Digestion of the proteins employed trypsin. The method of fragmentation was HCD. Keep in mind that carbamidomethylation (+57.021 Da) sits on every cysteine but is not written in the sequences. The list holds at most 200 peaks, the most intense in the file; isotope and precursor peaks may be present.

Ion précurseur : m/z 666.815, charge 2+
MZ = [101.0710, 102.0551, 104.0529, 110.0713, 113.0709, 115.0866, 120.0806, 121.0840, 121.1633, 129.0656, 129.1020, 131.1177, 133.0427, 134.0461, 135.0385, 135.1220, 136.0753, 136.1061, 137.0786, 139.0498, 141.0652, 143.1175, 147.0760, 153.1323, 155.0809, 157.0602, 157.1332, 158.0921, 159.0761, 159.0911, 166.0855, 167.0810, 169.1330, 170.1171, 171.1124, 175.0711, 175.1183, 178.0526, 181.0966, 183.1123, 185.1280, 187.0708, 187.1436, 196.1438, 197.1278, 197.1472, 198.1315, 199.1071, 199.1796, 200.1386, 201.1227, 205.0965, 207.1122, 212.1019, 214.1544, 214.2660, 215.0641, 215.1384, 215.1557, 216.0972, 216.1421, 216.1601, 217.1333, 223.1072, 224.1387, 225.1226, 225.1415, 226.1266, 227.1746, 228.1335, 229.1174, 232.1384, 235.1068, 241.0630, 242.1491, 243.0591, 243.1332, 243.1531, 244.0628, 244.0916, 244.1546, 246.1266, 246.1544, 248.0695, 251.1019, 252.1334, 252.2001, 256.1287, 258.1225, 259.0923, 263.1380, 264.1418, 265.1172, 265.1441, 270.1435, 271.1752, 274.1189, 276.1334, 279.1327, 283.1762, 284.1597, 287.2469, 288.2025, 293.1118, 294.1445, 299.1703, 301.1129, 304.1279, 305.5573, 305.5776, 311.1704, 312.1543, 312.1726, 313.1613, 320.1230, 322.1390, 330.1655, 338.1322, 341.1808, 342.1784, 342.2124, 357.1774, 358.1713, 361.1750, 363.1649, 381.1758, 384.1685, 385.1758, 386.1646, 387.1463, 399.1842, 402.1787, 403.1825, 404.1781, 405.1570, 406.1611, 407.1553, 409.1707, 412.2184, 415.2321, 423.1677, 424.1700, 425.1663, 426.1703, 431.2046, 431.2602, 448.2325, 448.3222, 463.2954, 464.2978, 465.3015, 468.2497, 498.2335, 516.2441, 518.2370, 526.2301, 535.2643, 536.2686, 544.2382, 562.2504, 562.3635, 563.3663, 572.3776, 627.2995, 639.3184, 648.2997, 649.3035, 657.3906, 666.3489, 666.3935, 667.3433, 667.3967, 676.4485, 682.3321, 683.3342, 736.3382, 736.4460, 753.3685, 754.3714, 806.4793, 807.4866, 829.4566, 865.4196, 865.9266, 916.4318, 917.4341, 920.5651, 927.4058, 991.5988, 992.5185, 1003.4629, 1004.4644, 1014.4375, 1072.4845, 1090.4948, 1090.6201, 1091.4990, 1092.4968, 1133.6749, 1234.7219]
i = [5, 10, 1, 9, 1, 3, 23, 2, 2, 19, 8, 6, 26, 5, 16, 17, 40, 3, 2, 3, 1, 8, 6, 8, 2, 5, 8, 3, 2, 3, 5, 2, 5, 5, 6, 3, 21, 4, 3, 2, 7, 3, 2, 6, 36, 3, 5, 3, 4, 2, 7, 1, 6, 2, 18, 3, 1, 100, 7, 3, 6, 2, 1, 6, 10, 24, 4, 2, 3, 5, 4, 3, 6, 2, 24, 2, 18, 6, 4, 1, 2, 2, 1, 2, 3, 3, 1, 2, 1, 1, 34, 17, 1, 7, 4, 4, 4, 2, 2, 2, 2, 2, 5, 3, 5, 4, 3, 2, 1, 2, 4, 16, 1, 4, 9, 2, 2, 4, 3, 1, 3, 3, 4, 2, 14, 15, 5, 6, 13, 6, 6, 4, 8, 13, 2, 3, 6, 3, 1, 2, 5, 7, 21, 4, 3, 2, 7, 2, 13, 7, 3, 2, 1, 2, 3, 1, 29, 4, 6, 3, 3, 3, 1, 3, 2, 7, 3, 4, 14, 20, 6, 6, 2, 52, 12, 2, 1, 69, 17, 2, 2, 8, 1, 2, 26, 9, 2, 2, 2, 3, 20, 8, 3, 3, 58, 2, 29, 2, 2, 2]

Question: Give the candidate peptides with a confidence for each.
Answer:
1) EISSYAFSCIR, probability 99%

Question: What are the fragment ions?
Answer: 102.0551 a1+; 120.0806 Imm-F; 121.0840 Imm-F isotope; 133.0427 Imm-C(cam); 134.0461 Imm-C(cam) isotope; 136.0753 Imm-Y; 137.0786 Imm-Y isotope; 147.0760 internal-SS-CO; 157.0602 internal-SS-H2O; 158.0921 y1-NH3+; 175.0711 internal-SS; 175.1183 y1+; 183.1123 internal-IS-H2O; 201.1227 internal-IS; 207.1122 internal-YA-CO; 215.1384 a2+; 216.1421 a2+ isotope; 223.1072 internal-SY-CO; 225.1226 b2-H2O+; 226.1266 b2-H2O+ isotope; 235.1068 internal-YA; 243.1332 b2+; 246.1266 internal-CI-CO; 248.0695 internal-SC; 251.1019 internal-SY; 271.1752 y2-NH3+; 274.1189 internal-CI; 288.2025 y2+; 304.1279 internal-SYA-H2O; 312.1543 b3-H2O+; 320.1230 internal-SSY-H2O; 322.1390 internal-SYA; 330.1655 b3+; 338.1322 internal-SSY; 399.1842 b4-H2O+; 409.1707 internal-SSYA; 431.2046 y3-NH3+; 448.2325 y3+; 518.2370 y4-NH3+; 535.2643 y4+; 536.2686 y4+ isotope; 562.2504 b5-H2O+; 682.3321 y5+; 683.3342 y5+ isotope; 736.3382 y6-NH3+; 753.3685 y6+; 754.3714 y6+ isotope; 916.4318 y7+; 917.4341 y7+ isotope; 1003.4629 y8+; 1004.4644 y8+ isotope; 1072.4845 y9-H2O+; 1090.4948 y9+; 1091.4990 y9+ isotope; 1092.4968 y9+ 2nd isotope